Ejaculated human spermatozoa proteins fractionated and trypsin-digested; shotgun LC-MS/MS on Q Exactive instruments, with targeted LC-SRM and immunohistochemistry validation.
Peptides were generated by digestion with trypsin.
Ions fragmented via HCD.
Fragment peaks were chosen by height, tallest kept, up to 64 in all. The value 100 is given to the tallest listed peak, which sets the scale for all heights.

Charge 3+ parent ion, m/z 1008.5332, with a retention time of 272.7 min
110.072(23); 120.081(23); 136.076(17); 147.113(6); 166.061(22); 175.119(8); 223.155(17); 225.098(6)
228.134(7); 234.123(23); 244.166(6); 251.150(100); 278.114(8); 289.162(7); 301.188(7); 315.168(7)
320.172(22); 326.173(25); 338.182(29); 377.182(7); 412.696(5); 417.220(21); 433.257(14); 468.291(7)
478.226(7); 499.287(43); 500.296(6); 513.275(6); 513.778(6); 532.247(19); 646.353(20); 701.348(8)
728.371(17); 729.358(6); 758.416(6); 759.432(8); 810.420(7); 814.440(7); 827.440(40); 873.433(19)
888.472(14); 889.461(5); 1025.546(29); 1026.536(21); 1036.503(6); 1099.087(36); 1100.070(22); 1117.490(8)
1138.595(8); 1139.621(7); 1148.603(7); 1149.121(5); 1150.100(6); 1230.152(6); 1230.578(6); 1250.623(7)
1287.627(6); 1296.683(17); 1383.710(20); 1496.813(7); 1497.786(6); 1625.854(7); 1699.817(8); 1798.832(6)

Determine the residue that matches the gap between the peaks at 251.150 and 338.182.
A difference of 87.032 is observed; it matches serine (S), residue mass 87.032.

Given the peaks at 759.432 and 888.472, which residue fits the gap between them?
The gap equals 129.040 and corresponds to glutamate (E), which has a residue mass of 129.043.

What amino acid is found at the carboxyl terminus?
Lysine (K).

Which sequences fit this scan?
LHSINYVPLDFVELSSAIHELFPTGPK
How sure: very high, 99%

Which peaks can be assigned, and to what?
147.113 is y1; 244.166 is y2; 301.188 is y3; 499.287 is y5; 646.353 is y6; 759.432 is y7; 888.472 is y8; 1025.546 is y9; 513.275 is y9^2+; 1296.683 is y12; 1383.710 is y13; 1496.813 is y14; 1625.854 is y15; 1099.087 is y20^2+; 1148.603 is y21^2+; 1230.152 is y22^2+; 251.150 is b2; 338.182 is b3; 728.371 is b6; 827.440 is b7; 315.168 is y6-NH3^2+; 1139.621 is y21-H2O^2+; 320.172 is b3-H2O; 433.257 is b4-H2O; 810.420 is b7-NH3; 223.155 is a2; 225.098 is int HS; 228.134 is int IN; 278.114 is int NY; 326.173 is int PLD; 377.182 is int NYV; 478.226 is int SINY; 701.348 is int PLDFVE; 110.072 is immonium H; 120.081 is immonium F; 136.076 is immonium Y; 513.778 is y9^2+ isotope

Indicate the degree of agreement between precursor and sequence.
The calculated m/z comes out at 1008.5341, for an error of -0.9 ppm.

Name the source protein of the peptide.
Tripartite motif-containing protein 42 (TRIM42, Q8IWZ5), residues 469 to 495.

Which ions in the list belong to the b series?
b2, b3, b6 and b7.